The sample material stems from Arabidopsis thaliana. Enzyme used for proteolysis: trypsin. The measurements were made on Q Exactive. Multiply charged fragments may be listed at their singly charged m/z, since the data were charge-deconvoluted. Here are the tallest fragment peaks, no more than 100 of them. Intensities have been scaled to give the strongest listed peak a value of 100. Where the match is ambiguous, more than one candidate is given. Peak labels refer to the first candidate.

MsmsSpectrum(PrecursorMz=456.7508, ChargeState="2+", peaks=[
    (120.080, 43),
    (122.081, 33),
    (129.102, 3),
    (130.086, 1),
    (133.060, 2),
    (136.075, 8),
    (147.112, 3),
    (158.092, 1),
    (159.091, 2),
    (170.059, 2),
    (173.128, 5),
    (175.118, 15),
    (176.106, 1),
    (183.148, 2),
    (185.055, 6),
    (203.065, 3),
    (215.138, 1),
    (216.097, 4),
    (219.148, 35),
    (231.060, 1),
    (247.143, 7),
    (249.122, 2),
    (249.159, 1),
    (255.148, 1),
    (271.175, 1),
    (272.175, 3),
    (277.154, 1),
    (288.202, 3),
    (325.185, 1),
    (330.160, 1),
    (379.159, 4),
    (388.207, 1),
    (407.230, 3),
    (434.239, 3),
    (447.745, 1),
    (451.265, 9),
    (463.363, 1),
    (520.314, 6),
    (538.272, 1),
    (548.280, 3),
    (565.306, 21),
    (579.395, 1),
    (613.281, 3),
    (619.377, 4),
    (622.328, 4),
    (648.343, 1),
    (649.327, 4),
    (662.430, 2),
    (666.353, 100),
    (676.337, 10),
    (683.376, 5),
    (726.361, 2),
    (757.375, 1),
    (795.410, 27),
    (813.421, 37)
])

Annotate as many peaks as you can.
175.118 y_1; 288.202 y_2; 451.265 y_3; 565.306 y_4; 666.353 y_5; 813.421 y_6; 247.143 b_2; 158.092 y_1-17; 271.175 y_2-17; 434.239 y_3-17; 548.280 y_4-17; 648.343 y_5-18; 649.327 y_5-17; 795.410 y_6-18; 219.148 a_2; 447.745 p-18^2; 216.097 int. TN; 249.122 int. FT; 249.159 int. YI-28; 277.154 int. YI; 379.159 int. TNY; 120.080 immonium F; 136.075 immonium Y

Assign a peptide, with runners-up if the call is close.
  VFTNYIR 99%

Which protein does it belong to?
Protein TIC110, chloroplastic (TIC110, Q8LPR9), residues 614 to 620 (other genes whose proteins hold it: 3).

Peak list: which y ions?
y1, y2, y3, y4, y5 and y6.

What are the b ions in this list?
b2.